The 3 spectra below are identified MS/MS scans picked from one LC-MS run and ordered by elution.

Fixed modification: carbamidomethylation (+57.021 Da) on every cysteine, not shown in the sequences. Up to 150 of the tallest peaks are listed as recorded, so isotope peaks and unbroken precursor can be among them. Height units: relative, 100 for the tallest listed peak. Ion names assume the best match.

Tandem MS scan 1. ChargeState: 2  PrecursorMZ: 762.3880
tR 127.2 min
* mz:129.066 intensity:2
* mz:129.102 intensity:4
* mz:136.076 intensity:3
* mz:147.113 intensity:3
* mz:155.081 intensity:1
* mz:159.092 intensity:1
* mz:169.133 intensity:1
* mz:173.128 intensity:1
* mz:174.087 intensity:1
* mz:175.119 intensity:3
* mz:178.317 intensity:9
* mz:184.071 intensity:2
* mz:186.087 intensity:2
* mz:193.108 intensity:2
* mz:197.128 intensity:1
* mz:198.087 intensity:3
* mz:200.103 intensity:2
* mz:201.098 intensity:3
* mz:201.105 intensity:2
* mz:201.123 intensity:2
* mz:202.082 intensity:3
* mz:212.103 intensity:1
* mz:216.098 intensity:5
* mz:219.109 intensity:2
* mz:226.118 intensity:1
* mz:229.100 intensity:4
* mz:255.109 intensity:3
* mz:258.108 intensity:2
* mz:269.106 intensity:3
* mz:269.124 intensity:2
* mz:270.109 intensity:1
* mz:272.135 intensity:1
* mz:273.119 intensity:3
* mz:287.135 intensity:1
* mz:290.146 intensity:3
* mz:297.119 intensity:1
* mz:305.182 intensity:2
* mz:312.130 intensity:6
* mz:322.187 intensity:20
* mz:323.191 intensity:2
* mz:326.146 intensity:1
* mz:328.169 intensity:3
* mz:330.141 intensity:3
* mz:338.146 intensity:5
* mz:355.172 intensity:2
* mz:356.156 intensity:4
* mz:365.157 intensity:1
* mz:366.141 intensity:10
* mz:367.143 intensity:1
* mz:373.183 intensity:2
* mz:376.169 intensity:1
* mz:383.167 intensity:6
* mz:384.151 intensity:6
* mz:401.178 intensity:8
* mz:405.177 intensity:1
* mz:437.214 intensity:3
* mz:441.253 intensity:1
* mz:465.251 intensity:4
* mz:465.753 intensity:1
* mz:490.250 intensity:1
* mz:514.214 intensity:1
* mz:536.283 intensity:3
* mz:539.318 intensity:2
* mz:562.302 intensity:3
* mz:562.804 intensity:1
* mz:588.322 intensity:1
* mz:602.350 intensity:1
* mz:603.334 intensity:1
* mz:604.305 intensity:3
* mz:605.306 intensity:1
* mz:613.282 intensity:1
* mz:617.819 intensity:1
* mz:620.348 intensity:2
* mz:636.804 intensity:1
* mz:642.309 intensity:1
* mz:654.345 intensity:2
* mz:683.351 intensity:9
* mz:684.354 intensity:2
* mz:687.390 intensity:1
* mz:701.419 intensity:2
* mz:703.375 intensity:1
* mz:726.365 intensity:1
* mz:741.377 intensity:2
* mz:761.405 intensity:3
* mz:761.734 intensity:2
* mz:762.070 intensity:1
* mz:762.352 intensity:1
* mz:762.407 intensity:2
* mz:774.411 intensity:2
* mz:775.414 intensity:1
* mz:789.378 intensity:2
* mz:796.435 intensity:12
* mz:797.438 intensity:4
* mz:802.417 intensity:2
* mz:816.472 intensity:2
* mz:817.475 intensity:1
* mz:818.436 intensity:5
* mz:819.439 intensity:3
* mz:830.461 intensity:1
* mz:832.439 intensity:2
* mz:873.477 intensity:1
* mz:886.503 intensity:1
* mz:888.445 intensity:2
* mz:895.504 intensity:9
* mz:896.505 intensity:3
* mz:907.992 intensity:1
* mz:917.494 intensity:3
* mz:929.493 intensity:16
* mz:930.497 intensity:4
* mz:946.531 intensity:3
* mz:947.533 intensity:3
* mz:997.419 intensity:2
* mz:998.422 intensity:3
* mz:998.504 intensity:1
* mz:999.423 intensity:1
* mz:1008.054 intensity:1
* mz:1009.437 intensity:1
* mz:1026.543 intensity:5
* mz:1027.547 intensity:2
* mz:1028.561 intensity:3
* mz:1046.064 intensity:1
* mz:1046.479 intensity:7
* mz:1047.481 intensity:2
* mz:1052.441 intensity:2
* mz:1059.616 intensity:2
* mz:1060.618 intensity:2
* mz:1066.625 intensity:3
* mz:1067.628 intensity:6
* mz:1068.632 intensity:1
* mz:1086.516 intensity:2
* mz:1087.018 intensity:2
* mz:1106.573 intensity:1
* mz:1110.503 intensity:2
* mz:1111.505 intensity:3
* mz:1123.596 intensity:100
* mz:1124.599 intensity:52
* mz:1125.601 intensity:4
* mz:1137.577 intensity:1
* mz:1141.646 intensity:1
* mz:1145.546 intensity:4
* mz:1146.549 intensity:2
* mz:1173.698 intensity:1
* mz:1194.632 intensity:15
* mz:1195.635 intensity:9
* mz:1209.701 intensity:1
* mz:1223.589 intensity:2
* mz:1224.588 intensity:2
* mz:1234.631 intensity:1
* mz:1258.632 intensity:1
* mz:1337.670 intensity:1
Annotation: 175.12 is y1 +R; 322.19 is y2 +F; 437.21 is y3 +D; 536.28 is y4 +V; 683.35 is y5 +F; 796.44 is y6 +L; 895.50 is y7 +V; 1026.54 is y8 +M; 1123.60 is y9 +P; 562.30 is y9^2; 1194.63 is y10 +A; 202.08 is b3 +GGS; 330.14 is b4 +Q; 401.18 is b5 +A; 1106.57 is y9-17; 184.07 is b3-18; 312.13 is b4-18; 383.17 is b5-18; 384.15 is b5-17; 174.09 is a3; 373.18 is a5; 198.09 is internal SQ-18; 200.10 is internal QA; 201.11 is internal PM-28; 216.10 is internal SQ; 229.10 is internal PM; 255.11 is internal GSQ-18; 269.12 is internal SQA-18; 273.12 is internal GSQ; 287.14 is internal SQA; 328.17 is internal PMV; 441.25 is internal PMVL; 588.32 is internal PMVLF; 687.39 is internal PMVLFV; 323.19 is y2 13C; 562.80 is y9^2 13C; 684.35 is y5 13C; 797.44 is y6 13C; 896.51 is y7 13C; 1027.55 is y8 13C; 1124.60 is y9 13C; 1125.60 is y9 13C2; 1195.64 is y10 13C
Match: GGSQAPMVLFVDFR
Estimated confidence: confident, 99%
Competing matches: none close
Mods: none | Explained intensity: 58% | Neutral mass: 1522.761 Da
Apparently also in the isolation window: HMGWVEAADLIIKGTNGAISAK (3+), giving 147.11 is y1; 269.11 is b2; 305.18 is y3; 818.44 is y9; 946.53 is y10; 997.42 is b9; 1059.62 is y11; 1110.50 is b10; 1223.59 is b11

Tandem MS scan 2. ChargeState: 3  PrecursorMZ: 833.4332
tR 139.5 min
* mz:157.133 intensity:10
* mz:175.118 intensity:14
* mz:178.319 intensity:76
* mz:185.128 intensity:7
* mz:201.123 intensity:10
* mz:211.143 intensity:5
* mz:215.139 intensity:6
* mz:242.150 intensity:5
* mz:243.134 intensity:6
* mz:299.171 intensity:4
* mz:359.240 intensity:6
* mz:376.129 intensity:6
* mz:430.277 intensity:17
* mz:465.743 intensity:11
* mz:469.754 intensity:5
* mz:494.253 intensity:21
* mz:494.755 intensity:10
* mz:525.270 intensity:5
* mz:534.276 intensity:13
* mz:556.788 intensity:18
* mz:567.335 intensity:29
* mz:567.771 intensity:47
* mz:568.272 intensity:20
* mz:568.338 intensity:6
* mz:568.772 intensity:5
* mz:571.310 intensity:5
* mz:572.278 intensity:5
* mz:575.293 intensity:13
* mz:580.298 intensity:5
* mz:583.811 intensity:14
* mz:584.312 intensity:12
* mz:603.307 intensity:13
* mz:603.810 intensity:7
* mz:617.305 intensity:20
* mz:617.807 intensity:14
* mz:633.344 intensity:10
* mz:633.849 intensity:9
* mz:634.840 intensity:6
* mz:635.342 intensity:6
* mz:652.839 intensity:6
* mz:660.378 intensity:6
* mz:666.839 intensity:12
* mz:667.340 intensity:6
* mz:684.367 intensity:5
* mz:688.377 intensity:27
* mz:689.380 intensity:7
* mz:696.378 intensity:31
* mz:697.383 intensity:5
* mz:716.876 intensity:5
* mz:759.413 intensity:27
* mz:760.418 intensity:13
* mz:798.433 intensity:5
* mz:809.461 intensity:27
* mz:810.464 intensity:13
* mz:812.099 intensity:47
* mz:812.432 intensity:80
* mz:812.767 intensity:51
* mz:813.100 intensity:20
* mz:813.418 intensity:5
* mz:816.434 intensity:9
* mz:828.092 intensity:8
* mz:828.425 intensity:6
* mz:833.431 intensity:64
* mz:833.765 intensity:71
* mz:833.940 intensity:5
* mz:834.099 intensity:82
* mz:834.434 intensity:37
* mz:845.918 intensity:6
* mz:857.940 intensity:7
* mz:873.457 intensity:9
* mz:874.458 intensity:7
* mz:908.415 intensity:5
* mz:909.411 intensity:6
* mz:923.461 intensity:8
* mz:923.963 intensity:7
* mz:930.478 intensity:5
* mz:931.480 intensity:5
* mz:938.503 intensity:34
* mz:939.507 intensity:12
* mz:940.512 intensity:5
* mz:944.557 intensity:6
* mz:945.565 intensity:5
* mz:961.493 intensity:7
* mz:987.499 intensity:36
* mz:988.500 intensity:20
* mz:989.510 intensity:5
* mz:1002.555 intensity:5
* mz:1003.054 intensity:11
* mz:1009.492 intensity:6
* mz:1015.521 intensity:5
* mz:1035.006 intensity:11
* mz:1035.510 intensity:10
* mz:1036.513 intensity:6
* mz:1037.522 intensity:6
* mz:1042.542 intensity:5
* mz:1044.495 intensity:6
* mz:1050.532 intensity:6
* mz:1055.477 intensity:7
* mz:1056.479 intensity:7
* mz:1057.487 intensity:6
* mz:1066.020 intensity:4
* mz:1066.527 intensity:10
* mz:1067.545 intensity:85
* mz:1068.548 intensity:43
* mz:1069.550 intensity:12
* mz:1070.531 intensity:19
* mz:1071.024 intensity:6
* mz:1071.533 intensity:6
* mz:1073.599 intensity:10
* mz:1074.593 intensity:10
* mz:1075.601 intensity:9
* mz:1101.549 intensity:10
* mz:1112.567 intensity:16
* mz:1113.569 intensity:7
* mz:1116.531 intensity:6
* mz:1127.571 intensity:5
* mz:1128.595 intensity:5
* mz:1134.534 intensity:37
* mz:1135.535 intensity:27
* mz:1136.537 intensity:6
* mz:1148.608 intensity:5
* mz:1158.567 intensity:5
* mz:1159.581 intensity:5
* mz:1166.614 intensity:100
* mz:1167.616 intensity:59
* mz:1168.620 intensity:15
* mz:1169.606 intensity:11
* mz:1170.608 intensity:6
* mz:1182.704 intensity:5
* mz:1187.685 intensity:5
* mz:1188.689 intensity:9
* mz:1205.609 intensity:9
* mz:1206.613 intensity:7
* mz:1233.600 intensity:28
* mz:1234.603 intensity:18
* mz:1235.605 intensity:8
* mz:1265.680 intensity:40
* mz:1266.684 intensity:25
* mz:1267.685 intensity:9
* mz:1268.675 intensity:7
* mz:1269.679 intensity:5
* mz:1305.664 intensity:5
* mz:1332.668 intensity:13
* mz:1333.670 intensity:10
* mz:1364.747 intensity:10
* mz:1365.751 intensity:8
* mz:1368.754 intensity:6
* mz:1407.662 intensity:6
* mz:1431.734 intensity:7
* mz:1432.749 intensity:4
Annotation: 175.12 is y1 +R; 359.24 is y3 +LA; 430.28 is y4 +A; 567.34 is y5 +H; 696.38 is y6 +E; 809.46 is y7 +L; 938.50 is y8 +E; 469.75 is y8^2; 1067.55 is y9 +E; 534.28 is y9^2; 1166.61 is y10 +V; 583.81 is y10^2; 1265.68 is y11 +V; 633.34 is y11^2; 1364.75 is y12 +V; 813.42 is y15^2 +GGM(ox); 575.29 is b5; 688.38 is b6 +I; 759.41 is b7 +A; 816.43 is b8 +G; 873.46 is b9 +G; 930.48 is b10 +G; 465.74 is b10^2; 987.50 is b11 +G; 494.25 is b11^2; 1134.53 is b12 +M(ox); 567.77 is b12^2; 1233.60 is b13 +V; 617.31 is b13^2; 1332.67 is b14 +V; 666.84 is b14^2; 1431.73 is b15 +V; 1035.01 is b20^2; 1070.53 is b21^2 +A; 525.27 is y9-18^2; 1148.61 is y10-18; 1116.53 is b12-18; 1169.61 is b13-64; 1268.68 is b14-64; 660.38 is a6; 1205.61 is a13; 812.10 is precursor-64^3; 833.43 is precursor^3; 157.13 is internal IA-28; 185.13 is internal IA; 215.14 is internal EL-28; 242.15 is internal IAG; 243.13 is internal EL; 299.17 is internal IAGG; 494.76 is b11^2 13C; 568.27 is b12^2 13C; 568.34 is y5 13C; 568.77 is b12^2 13C2; 584.31 is y10^2 13C; 617.81 is b13^2 13C; 633.85 is y11^2 13C; 667.34 is b14^2 13C; 689.38 is b6 13C; 697.38 is y6 13C; 760.42 is b7 13C; 810.46 is y7 13C; 812.43 is precursor-64^3 13C; 812.77 is precursor-64^3 13C2; 813.10 is precursor-64^3 13C3; 833.77 is precursor^3 13C; 834.10 is precursor^3 13C2; 834.43 is precursor^3 13C3; 874.46 is b9 13C; 931.48 is b10 13C; 939.51 is y8 13C; 940.51 is y8 13C2; 988.50 is b11 13C; 989.51 is b11 13C2; 1035.51 is b20^2 13C; 1068.55 is y9 13C; 1069.55 is y9 13C2; 1071.02 is b21^2 13C; 1071.53 is b21^2 13C2; 1135.54 is b12 13C; 1136.54 is b12 13C2; 1167.62 is y10 13C; 1168.62 is y10 13C2; 1170.61 is b13-64 13C; 1206.61 is a13 13C; 1234.60 is b13 13C; 1235.61 is b13 13C2; 1266.68 is y11 13C; 1267.69 is y11 13C2; 1269.68 is b14-64 13C; 1333.67 is b14 13C; 1365.75 is y12 13C; 1432.75 is b15 13C
Match: RDGFVIAGGGGM(ox)VVVEELEHALAR
Estimated confidence: confident, 99%
Competing matches: none close
Mods: oxidation on M12 | Explained intensity: 79% | Neutral mass: 2497.278 Da

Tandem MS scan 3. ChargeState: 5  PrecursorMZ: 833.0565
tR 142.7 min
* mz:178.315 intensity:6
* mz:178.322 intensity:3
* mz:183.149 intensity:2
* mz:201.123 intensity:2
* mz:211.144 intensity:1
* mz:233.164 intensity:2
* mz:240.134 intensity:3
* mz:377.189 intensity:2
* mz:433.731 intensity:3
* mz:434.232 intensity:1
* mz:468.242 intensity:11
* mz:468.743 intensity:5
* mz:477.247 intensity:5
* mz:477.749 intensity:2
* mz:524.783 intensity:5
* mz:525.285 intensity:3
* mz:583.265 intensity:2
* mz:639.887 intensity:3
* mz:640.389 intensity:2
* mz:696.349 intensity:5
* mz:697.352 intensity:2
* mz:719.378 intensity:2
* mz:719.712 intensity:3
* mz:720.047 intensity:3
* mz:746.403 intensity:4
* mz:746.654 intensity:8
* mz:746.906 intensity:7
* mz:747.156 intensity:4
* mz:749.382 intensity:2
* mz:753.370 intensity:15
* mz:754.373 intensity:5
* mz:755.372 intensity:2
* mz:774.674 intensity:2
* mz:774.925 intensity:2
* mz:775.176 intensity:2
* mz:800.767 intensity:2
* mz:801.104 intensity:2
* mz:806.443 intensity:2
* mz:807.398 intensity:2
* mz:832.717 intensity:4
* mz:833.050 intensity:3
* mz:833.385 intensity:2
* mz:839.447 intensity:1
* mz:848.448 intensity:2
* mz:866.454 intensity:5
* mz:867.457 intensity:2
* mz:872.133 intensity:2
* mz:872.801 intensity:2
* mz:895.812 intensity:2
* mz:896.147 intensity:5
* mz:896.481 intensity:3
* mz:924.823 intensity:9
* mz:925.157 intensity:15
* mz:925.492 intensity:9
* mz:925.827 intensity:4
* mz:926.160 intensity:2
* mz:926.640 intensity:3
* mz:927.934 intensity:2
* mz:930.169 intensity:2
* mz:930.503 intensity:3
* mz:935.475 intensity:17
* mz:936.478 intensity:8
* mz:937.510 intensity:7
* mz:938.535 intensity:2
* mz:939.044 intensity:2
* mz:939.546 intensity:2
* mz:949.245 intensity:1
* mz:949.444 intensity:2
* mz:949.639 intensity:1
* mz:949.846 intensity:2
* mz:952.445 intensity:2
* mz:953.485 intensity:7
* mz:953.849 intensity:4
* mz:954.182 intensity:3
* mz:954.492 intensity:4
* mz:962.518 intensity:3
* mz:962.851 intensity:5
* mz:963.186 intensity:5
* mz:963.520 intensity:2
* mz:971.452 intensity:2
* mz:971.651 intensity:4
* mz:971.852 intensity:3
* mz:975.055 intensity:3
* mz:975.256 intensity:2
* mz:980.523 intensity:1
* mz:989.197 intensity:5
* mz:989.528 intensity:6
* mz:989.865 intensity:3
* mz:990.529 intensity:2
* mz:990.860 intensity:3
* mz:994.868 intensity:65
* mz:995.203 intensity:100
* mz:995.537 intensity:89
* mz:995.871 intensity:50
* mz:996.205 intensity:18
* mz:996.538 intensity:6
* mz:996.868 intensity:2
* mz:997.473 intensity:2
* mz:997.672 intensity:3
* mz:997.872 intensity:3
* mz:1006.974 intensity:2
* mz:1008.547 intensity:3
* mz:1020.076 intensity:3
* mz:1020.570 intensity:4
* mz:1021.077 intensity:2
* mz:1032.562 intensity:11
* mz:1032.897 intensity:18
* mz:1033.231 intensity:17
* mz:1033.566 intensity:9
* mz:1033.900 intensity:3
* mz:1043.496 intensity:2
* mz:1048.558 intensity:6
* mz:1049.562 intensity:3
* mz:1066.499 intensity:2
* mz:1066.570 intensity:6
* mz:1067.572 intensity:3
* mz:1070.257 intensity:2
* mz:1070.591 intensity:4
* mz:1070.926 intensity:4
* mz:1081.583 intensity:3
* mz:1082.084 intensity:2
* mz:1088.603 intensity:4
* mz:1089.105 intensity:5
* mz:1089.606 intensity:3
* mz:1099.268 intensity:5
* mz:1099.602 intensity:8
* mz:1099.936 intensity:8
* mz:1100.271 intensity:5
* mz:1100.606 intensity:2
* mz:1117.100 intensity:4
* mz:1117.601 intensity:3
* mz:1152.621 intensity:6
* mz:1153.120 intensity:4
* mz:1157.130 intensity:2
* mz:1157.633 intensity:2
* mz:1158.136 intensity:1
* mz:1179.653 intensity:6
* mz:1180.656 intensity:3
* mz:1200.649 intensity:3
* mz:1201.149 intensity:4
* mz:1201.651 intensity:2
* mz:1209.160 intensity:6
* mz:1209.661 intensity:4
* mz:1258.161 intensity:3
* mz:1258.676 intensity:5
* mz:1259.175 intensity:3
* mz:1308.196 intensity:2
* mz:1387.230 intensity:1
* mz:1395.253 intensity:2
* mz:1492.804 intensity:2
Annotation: 639.89 is y11^2; 938.54 is y17^2; 1020.08 is y18^2 +Y; 1088.60 is y19^2 +H; 1157.13 is y20^2 +H; 1200.65 is y21^2 +S; 800.77 is y21^3; 1258.16 is y22^2 +D; 872.13 is y23^3 +V; 895.81 is y24^3 +A; 924.82 is y25^3 +S; 962.52 is y26^3 +L; 1032.56 is y28^3 +LP; 1070.26 is y29^3 +I; 1099.27 is y30^3 +S; 583.27 is b6; 696.35 is b7 +L; 753.37 is b8 +G; 377.19 is b8^2; 866.45 is b9 +I; 433.73 is b9^2; 953.49 is b10 +S; 477.25 is b10^2; 1066.57 is b11 +I; 1179.65 is b12 +L; 848.45 is b9-18; 935.48 is b10-18; 468.24 is b10-18^2; 1048.56 is b11-18; 524.78 is b11-18^2; 925.49 is a10; 833.05 is precursor^5; 183.15 is internal LP-28; 201.12 is internal IS; 211.14 is internal LP; 434.23 is b9^2 13C; 468.74 is b10-18^2 13C; 477.75 is b10^2 13C; 525.29 is b11-18^2 13C; 640.39 is y11^2 13C; 697.35 is b7 13C; 754.37 is b8 13C; 755.37 is b8 13C2; 801.10 is y21^3 13C; 867.46 is b9 13C; 896.15 is y24^3 13C; 896.48 is y24^3 13C2; 925.16 is y25^3 13C; 936.48 is b10-18 13C; 939.04 is y17^2 13C; 939.55 is y17^2 13C2; 954.49 is b10 13C; 962.85 is y26^3 13C; 963.19 is y26^3 13C2; 963.52 is y26^3 13C3; 1020.57 is y18^2 13C; 1021.08 is y18^2 13C2; 1032.90 is y28^3 13C; 1033.23 is y28^3 13C2; 1033.57 is y28^3 13C3; 1049.56 is b11-18 13C; 1067.57 is b11 13C; 1070.59 is y29^3 13C; 1070.93 is y29^3 13C2; 1089.11 is y19^2 13C; 1089.61 is y19^2 13C2; 1099.60 is y30^3 13C; 1099.94 is y30^3 13C2; 1100.27 is y30^3 13C3; 1157.63 is y20^2 13C; 1158.14 is y20^2 13C2; 1180.66 is b12 13C; 1201.15 is y21^2 13C; 1201.65 is y21^2 13C2
Match: HMVASGLGISILPLSAVDSHHYAQGVIEVRPLTPPVPFR
Estimated confidence: confident, 99%
Competing matches: none close
Mods: none | Explained intensity: 40% | Neutral mass: 4160.246 Da

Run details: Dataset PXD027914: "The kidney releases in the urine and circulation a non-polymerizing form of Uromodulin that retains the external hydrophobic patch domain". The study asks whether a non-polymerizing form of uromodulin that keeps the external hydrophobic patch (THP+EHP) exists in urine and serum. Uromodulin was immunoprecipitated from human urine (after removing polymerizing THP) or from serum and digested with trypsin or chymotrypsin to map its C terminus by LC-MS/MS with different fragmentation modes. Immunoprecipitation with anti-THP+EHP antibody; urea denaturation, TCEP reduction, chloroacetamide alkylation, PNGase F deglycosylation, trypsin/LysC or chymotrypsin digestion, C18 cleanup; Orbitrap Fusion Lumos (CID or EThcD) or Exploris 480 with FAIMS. Experimental condition: organism: Homo sapiens; method: Orbitrap Fusion Lumos, trypsin digest, EThcD. Proteins were proteolysed with trypsin. Dissociation method: HCD.